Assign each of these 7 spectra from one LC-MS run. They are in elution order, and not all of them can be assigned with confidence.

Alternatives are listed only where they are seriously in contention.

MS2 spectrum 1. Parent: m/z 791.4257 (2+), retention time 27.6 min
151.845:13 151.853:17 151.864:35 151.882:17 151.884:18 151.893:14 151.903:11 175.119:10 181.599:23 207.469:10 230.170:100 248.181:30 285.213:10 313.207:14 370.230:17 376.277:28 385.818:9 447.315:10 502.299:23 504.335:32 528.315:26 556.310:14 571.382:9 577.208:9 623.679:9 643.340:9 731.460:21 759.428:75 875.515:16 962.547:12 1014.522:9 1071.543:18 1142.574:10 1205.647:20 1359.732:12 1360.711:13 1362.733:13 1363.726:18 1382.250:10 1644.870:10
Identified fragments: 230.170 = cleaved tag, 370.230 = b2-CH4SO, 376.277 = y1, 447.315 = y2, 504.335 = y3, 556.310 = b3-CH4SO, 643.340 = b4-CH4SO, 731.460 = y6, 759.428 = precursor-CH4SO²⁺, 875.515 = y8, 962.547 = y9, 1014.522 = b9-CH4SO, 1071.543 = b10-CH4SO, 1142.574 = b11-CH4SO, 1205.647 = y11
Ranked matches:
- [TMT6plex]-M[Oxidation]GWSGSGGLGAK[TMT6plex] (prob. 0.90)
Modified residues: a TMT 6/10/11-plex tag on the N-terminus, oxidation on M1 and a TMT 6/10/11-plex tag on K12
Formula: C63[13C]8H114N16[15N]2O20S
Taxon: Rattus norvegicus

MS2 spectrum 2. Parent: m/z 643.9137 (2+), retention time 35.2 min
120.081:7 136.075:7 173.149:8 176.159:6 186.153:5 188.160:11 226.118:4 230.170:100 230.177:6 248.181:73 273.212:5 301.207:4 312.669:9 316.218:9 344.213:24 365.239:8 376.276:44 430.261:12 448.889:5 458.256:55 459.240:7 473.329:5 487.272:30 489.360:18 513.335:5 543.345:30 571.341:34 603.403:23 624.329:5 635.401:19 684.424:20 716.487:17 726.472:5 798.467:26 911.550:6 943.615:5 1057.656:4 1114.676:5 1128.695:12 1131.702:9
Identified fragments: 230.170 = cleaved tag, 316.218 = a1, 344.213 = b1, 376.276 = y1, 430.261 = a2, 458.256 = b2, 489.360 = y2, 543.345 = a3, 571.341 = b3, 603.403 = y3, 635.401 = precursor-NH3²⁺, 684.424 = b4, 716.487 = y4, 798.467 = b5, 911.550 = b6, 943.615 = y6
Ranked matches:
- [TMT6plex]-NNILNLK[TMT6plex] (prob. 0.75)
- [TMT6plex]-NNLINLK[TMT6plex] (prob. 0.10)
The sequence fits with Ile and with Leu.

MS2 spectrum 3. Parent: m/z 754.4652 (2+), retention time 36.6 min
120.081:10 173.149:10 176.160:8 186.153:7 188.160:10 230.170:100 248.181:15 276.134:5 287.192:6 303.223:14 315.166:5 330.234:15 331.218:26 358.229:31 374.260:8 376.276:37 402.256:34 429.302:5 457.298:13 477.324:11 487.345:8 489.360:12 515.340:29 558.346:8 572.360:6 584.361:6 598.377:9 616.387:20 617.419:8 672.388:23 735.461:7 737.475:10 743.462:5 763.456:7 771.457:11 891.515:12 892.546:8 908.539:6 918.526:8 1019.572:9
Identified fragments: 120.081 = Imm-F, 230.170 = cleaved tag, 276.134 = int. FQ, 303.223 = a1, 331.218 = b1, 374.260 = a2, 376.276 = y1, 402.256 = b2, 487.345 = a3, 489.360 = y2, 515.340 = b3, 598.377 = b4-H2O, 616.387 = b4, 617.419 = y3, 735.461 = a5, 763.456 = b5, 891.515 = b6, 892.546 = y5, 1019.572 = b7
Ranked matches:
- [TMT6plex]-TALTFQQIK[TMT6plex] (prob. 0.98)
Modified residues: a TMT 6/10/11-plex tag on the N-terminus and a TMT 6/10/11-plex tag on K9
Formula: C64[13C]8H120N14[15N]2O18

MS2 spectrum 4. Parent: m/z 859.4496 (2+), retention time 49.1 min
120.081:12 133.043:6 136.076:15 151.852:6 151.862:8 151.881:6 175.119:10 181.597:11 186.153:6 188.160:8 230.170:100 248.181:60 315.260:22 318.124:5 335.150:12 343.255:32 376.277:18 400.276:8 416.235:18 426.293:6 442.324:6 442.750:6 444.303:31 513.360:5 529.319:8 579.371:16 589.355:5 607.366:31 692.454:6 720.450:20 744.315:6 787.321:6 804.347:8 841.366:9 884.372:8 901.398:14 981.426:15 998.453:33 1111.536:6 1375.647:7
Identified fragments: 133.043 = Imm-C(cam), 136.076 = Imm-Y, 175.119 = y1, 230.170 = cleaved tag, 315.260 = a1, 318.124 = y2-NH3, 335.150 = y2, 343.255 = b1, 426.293 = b2-H2O, 444.303 = b2, 579.371 = a3, 589.355 = b3-H2O, 607.366 = b3, 692.454 = a4, 720.450 = b4, 787.321 = y6-NH3, 804.347 = y6, 884.372 = y7-NH3, 901.398 = y7, 981.426 = y8-NH3, 998.453 = y8, 1111.536 = y9, 1375.647 = y11
Ranked matches:
- [TMT6plex]-LTYLPPPWGEC[Carbamidomethyl]R (prob. 0.99)
Modified residues: a TMT 6/10/11-plex tag on the N-terminus and carbamidomethylation on C11
Formula: C77[13C]4H121N18[15N]O20S
Taxon: Rattus norvegicus

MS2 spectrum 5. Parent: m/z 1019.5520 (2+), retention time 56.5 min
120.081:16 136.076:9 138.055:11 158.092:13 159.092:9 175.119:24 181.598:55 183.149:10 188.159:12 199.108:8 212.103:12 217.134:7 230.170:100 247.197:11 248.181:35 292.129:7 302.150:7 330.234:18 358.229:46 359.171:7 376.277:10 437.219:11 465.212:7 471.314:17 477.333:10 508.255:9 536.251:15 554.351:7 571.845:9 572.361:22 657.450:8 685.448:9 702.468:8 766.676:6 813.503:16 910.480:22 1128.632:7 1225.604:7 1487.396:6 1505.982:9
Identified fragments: 120.081 = Imm-F, 136.076 = Imm-Y, 158.092 = y1-NH3, 159.092 = Imm-W, 175.119 = y1, 230.170 = cleaved tag, 292.129 = int. GYA, 302.150 = int. PFG, 330.234 = a1, 358.229 = b1, 465.212 = int. PFGY, 471.314 = b2, 536.251 = int. PFGYA, 554.351 = b3-H2O, 572.361 = b3, 657.450 = a4, 685.448 = b4, 813.503 = b5, 910.480 = y8, 1128.632 = b7, 1225.604 = y10
Ranked matches:
- [TMT6plex]-QLTLQWEPFGYAVTR (prob. 0.95)
Modified residues: a TMT 6/10/11-plex tag on the N-terminus
Formula: C93[13C]4H145N22[15N]O25
Taxon: Rattus norvegicus

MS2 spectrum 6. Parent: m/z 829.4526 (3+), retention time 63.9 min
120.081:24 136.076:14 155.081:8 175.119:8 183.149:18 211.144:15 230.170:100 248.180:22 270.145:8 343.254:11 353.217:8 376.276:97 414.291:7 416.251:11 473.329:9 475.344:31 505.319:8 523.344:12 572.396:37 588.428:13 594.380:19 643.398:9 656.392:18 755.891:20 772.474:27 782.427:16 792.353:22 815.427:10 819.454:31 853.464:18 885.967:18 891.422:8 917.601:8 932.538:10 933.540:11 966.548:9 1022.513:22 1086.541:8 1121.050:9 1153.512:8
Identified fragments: 120.081 = Imm-F, 136.076 = Imm-Y, 230.170 = cleaved tag, 376.276 = y1, 523.344 = y2, 594.380 = y3, 782.427 = b4, 853.464 = b5, 917.601 = y6, 966.548 = b6
Ranked matches:
- [TMT6plex]-YFLEALC[Carbamidomethyl]GQEEPLLAFK[TMT6plex] (prob. 0.90)
Modified residues: a TMT 6/10/11-plex tag on the N-terminus, carbamidomethylation on C7 and a TMT 6/10/11-plex tag on K17
Formula: C111[13C]8H182N22[15N]2O31S
Taxon: Rattus norvegicus

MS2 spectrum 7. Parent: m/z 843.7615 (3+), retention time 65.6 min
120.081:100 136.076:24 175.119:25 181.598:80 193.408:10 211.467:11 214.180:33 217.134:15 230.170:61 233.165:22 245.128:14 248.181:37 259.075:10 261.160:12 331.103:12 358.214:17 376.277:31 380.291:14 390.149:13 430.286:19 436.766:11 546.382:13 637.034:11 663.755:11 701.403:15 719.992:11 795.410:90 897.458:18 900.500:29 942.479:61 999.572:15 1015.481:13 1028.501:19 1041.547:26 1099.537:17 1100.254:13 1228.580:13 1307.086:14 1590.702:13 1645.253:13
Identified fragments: 120.081 = Imm-F, 136.076 = Imm-Y, 175.119 = y1, 230.170 = cleaved tag, 233.165 = int. FL-CO, 261.160 = int. FL, 430.286 = b2, 795.410 = b5, 897.458 = y7, 942.479 = b6, 1028.501 = y8, 1041.547 = b7, 1099.537 = y9, 1228.580 = y10
Ranked matches:
- [TMT6plex]-SIYSDFVFLEAMYNQGFIR (prob. 0.99)
Modified residues: a TMT 6/10/11-plex tag on the N-terminus
Formula: C116[13C]4H174N25[15N]O32S

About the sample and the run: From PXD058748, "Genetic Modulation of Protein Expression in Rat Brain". The analysed material came from Rattus norvegicus. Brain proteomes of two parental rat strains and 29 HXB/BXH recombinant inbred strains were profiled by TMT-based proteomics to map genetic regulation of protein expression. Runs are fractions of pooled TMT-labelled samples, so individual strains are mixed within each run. Sample details: material: whole brain. The digesting enzyme was trypsin. These are HCD spectra acquired on Orbitrap Fusion.